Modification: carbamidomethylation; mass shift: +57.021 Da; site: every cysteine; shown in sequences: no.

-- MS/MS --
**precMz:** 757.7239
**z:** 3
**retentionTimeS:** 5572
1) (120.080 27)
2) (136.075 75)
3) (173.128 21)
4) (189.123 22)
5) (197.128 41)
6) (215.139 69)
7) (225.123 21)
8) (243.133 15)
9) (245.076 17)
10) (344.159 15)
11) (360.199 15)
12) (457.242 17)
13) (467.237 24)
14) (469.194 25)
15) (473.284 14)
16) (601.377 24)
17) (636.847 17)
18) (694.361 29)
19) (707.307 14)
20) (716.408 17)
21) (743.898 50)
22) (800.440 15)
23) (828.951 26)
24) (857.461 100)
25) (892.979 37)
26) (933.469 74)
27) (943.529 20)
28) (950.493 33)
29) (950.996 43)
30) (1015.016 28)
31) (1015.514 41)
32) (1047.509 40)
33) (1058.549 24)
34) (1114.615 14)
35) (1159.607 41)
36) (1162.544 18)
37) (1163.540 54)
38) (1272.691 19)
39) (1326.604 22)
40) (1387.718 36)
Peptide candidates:
- ELEDAGGLVDLTDNLDKLQGR, almost certain
Modifications: none; Elemental formula: C95H159N27O37; Precursor mass error: +4.8 ppm; Bond coverage: 16 of 20; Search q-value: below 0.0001; Taxon: Pisum sativum; Measured neutral mass: 2270.150 Da; Order not shown by the fragments: E1-L2, N14-L15, Q19-R21
Peaks accounted for:
ion	m/z
y16²⁺	857.461
a2	215.139
y13²⁺	743.898
y18²⁺ M+1	950.996
y19²⁺ M+1	1015.514
y10	1159.607
y17²⁺	892.979
y12	1387.718
y18²⁺	950.493
y12²⁺	694.361
y19²⁺	1015.016
y15²⁺	828.951
b4-H2O	469.194
y5	601.377
y9	1058.549
b2-H2O	225.123
y8	943.529
y11	1272.691
y11²⁺	636.847
internal-ED	245.076
y6	716.408
b2	243.133
y3	360.199
y14²⁺	800.440
y4	473.284

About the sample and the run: This sample is of Lathyrus oleraceus origin. Sample details: material: chloroplast membrane fraction; extract: sucrose gradient membrane fraction, in-gel tryptic digest. Peptides were generated by digestion with trypsin. Data were collected on Orbitrap Eclipse.